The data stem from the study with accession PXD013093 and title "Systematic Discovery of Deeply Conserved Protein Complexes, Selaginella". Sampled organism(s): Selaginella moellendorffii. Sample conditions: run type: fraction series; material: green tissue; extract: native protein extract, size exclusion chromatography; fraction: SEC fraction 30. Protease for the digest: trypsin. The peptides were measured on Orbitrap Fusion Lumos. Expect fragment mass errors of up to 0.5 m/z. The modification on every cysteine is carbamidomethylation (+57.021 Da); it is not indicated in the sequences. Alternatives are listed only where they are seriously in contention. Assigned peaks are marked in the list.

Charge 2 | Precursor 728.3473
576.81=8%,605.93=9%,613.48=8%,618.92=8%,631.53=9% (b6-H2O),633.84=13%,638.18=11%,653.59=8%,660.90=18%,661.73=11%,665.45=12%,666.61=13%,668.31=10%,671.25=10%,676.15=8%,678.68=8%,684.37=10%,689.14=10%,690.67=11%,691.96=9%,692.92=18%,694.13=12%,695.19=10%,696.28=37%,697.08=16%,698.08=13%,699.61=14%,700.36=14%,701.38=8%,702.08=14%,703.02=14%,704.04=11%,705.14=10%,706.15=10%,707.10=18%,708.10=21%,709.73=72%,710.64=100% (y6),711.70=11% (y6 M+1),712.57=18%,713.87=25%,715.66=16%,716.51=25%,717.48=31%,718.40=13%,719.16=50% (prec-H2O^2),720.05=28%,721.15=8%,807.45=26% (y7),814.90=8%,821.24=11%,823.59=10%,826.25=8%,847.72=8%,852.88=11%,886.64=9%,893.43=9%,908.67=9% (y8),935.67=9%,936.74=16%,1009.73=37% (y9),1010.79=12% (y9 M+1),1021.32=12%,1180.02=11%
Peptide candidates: {"M[+15.9949]EGITTPVYGM[+15.9949]PK": "90%"}
Modifications: oxidation on M1 and oxidation on M11
Precursor error: +1.0 ppm
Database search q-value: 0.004
Protein match: indole-3-pyruvate monooxygenase (SELMODRAFT_116690, D8SH56)
Location: 591-603
Taxon: Selaginella moellendorffii
Observed mass: 1454.680 Da